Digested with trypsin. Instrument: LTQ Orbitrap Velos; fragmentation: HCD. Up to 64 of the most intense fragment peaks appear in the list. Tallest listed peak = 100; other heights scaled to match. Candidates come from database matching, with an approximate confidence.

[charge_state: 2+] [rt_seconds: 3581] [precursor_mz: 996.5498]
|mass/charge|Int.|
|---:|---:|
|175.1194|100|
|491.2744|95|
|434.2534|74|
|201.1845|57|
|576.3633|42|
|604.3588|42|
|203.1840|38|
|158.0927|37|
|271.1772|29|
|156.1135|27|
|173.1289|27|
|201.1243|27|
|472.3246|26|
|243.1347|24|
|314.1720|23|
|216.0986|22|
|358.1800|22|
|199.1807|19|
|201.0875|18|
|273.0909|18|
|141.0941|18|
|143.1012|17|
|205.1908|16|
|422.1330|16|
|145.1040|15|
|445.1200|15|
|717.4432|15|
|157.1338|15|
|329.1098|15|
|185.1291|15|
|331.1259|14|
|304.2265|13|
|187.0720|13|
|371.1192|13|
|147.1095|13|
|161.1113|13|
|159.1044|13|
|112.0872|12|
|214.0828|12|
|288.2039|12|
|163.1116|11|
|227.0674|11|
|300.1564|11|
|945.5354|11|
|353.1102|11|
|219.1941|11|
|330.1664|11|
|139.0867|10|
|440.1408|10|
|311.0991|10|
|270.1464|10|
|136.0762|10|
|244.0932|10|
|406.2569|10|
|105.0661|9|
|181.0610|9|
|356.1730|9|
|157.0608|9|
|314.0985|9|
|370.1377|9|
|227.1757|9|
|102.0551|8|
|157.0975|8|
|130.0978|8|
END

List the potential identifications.
[+304.2054]-EGLISQDGSSLEALLR (confidence 99%)

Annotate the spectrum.
175.12 -> y1 +R; 288.20 -> y2 +L; 472.32 -> y4 +AL; 945.54 -> y9; 434.25 -> b1 +[+304.2054]-E; 491.27 -> b2 +G; 604.36 -> b3 +L; 717.44 -> b4 +I; 158.09 -> y1-NH3; 271.18 -> y2-NH3; 406.26 -> a1; 576.36 -> a3; 314.17 -> int(LEA); 330.17 -> int(SLE); 331.13 -> int(SQD); 102.06 -> immonium E; 112.09 -> immonium R-NH3

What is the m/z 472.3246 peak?
m/z 472.3246, ion y4, the last 4 residues (ALLR), charge 1+.

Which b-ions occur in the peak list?
b1, b2, b3 and b4.